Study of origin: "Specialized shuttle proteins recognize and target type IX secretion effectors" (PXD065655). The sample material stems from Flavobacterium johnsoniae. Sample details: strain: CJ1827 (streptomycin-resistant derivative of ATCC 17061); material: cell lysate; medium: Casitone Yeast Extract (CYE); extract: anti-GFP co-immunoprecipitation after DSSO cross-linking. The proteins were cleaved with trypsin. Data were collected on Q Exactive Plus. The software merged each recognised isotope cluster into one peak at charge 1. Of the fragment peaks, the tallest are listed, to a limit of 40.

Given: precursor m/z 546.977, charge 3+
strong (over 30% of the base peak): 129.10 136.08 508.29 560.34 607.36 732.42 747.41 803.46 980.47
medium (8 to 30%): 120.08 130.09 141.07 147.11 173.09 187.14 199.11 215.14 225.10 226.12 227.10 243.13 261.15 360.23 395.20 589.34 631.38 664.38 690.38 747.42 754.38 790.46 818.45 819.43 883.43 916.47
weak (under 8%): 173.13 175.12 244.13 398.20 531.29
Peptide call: HSIGLVGTAATASLVNK
Estimated probability: 99%
PTMs: none
Chemical formula: C71H123N21O23
Calculated mass: 1637.9101 Da
Matched intensity: 51%
Observed mass: 1637.909 Da
Stretches of unproven order: H1-S2, I3-G4, T8-A9, S13-L14
Peak annotations:
ion	m/z
y1-H2O	129.10
y1-NH3	130.09
y1	147.11
internal TA	173.09
b2	225.10
y2-NH3	244.13
y2	261.15
y3	360.23
b4	395.20
b5	508.29
b12-H2O^2	531.29
y5	560.34
b6	607.36
y6	631.38
b7	664.38
y7	732.42
b8-H2O	747.41
y8	803.46
b9-H2O	818.45